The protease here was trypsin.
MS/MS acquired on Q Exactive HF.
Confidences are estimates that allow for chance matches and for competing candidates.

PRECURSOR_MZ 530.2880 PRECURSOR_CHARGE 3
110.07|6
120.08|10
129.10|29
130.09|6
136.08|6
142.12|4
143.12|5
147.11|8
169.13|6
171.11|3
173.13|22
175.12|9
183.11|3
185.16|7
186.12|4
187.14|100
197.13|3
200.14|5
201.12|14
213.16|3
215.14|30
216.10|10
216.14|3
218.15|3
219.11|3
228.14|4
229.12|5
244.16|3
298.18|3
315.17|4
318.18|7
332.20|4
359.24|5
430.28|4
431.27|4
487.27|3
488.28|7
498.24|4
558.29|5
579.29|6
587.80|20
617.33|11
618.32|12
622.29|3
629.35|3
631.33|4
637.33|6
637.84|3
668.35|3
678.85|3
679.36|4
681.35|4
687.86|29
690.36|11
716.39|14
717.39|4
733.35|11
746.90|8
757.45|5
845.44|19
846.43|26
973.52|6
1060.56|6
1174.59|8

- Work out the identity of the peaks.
  175.12	y1
359.24	y3
488.28	y4
617.33	y5
716.39	y6
845.44	y7
973.52	y8
487.27	y8^2
1060.56	y9
1174.59	y10
587.80	y10^2
637.33	y11^2
687.86	y12^2
215.14	b2
579.29	y10-17^2
679.36	y12-17^2
197.13	b2-18
298.18	b3-18
187.14	a2
173.13	internal TV-28
183.11	internal TV-18
201.12	internal TV
229.12	internal EV
315.17	internal TVN

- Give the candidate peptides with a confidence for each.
  TITVNSKEVEEALR, probability 99%

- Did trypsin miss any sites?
  1 in total, after K7.